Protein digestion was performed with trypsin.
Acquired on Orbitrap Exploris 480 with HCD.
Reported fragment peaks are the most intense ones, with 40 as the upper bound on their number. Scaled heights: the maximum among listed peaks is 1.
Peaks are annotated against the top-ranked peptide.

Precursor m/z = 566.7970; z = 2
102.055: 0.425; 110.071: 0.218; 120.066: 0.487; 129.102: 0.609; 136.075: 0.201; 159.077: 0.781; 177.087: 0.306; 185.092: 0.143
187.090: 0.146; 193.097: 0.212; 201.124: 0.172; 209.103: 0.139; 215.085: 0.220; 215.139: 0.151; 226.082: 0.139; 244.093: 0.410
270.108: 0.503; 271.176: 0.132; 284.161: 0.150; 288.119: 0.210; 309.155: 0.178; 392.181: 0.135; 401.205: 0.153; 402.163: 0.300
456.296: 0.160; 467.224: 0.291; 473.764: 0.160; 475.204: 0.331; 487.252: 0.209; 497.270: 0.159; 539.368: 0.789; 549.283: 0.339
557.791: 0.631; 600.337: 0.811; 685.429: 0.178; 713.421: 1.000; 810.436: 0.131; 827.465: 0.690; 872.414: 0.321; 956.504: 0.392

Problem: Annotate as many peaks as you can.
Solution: 120.066 (y_1), 177.087 (y_2), 271.176 (b_3), 487.252 (b_5), 600.337 (b_6), 713.421 (b_7), 827.465 (b_8), 956.504 (b_9), 102.055 (y_1-18), 159.077 (y_2-18), 288.119 (y_3-18), 402.163 (y_4-18), 810.436 (b_8-17), 685.429 (a_7), 557.791 (parent-18^2), 226.082 (NE-18 internal), 244.093 (NE internal), 401.205 (ASEL internal)

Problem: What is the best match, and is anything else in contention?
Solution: KAASELINEGT
Confidence: very high, 99%

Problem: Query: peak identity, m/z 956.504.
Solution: Identity of m/z 956.504: b_9 - the first 9 residues (KAASELINE), charge 1+.

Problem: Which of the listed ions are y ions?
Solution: y1 and y2.

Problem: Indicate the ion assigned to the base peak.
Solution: m/z 713.421 is assigned as b_7, that is, the first 7 residues (KAASELI), charge 1+.